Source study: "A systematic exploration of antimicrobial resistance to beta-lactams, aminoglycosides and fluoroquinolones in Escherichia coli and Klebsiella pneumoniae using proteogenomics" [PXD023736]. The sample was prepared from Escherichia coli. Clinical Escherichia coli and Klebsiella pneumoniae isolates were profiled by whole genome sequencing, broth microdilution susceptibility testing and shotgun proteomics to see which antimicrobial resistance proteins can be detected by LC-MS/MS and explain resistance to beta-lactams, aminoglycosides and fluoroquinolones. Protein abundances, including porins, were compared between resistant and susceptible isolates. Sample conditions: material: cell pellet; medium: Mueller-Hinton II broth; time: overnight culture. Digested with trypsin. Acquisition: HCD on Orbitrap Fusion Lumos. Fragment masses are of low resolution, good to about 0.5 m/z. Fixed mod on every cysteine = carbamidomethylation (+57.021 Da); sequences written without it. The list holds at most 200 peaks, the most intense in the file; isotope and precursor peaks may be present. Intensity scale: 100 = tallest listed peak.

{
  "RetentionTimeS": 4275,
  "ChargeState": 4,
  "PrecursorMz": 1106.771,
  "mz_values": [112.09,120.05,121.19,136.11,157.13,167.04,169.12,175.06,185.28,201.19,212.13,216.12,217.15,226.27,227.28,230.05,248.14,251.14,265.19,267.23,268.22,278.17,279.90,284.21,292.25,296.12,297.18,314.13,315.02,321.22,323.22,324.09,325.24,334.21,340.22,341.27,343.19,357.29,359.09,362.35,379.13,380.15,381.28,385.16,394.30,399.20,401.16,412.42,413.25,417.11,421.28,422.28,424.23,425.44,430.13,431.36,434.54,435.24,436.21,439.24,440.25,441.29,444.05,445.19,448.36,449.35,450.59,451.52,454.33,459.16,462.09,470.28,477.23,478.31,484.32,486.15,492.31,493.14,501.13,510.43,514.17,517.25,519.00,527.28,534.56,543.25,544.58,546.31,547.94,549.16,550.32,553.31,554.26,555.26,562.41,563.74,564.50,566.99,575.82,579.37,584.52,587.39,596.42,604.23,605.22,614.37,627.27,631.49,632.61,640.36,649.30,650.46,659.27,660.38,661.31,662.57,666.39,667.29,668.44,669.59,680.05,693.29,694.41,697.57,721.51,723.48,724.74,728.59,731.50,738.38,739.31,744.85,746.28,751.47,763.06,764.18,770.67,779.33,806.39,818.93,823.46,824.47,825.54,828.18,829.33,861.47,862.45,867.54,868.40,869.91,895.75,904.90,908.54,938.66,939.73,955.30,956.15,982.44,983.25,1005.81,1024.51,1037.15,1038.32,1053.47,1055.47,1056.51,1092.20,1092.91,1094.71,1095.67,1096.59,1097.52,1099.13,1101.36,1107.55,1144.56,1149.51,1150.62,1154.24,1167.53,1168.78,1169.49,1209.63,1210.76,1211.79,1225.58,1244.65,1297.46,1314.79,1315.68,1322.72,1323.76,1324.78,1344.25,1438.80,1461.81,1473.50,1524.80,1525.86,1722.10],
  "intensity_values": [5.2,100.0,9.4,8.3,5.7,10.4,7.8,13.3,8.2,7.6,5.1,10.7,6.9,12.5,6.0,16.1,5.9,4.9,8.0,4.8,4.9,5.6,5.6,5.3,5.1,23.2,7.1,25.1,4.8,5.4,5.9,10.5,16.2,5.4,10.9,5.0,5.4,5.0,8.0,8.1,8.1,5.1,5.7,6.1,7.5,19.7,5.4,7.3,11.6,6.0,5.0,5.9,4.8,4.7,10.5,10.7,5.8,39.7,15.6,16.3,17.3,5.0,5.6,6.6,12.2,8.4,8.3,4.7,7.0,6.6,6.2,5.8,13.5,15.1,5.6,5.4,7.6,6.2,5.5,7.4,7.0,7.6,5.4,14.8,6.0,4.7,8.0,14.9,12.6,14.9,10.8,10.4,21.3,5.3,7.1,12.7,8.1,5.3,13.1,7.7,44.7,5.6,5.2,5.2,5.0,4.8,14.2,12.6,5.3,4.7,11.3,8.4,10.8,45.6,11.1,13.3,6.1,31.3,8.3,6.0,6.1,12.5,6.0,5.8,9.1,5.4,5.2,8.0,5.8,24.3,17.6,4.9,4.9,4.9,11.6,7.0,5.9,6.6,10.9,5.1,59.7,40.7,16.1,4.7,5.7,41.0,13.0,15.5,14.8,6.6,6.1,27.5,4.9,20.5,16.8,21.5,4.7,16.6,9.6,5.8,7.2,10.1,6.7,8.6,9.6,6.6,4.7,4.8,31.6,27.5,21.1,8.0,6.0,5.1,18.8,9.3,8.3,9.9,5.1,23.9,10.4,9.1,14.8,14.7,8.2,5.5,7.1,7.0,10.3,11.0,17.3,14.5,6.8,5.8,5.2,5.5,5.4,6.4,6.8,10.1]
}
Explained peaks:
ion	m/z
y1+ +R	175.06
y3+ +PY	435.24
y5+ +PK	660.38
y6+ +Y	823.46
y9+ +GVD	1094.71
y9++	547.94
y10+ +D	1209.63
y11+ +L	1322.72
y13+ +SD	1524.80
y30++	1722.10
b2+ +NP	212.13
b3+ +Q	340.22
b4+ +V	439.24
b5+ +D	554.26
b6+ +I	667.29
b7+ +A	738.38
b8+ +E	867.54
b9+ +D	982.44
b11+ +NA	1167.53
b11++	584.52
b13+ +FF	1461.81
y1-H2O+	157.13
y4-NH3+	546.31
y6-NH3+	806.39
b6-H2O+	649.30
b11-H2O+	1149.51
y13++ or y20+++	763.06
imm(F)	120.05
imm(Y)	136.11
y3+ M+1	436.21
b5+ M+1	555.26
y5+ M+1	661.31
b6+ M+1	668.44
y6+ M+1	824.47
b9+ M+1	983.25
y9+ M+1	1095.67
y11+ M+1	1323.76
y13+ M+1	1525.86
Call: NPQVDIAEDNAFFPSEYSLSQYTSPVSDLDGVDYPKPYR, probability 99%
Modifications: none
Formula: C199H287N47O68
From protein: Protein/nucleic acid deglycase HchA (hchA, Q8XB78)
Precursor neutral mass: 4423.055 Da
Order taken from the database: N1-P2, N10-A11, P14-V26, S27-D28, G31-D33, P35-K36, P37-Y38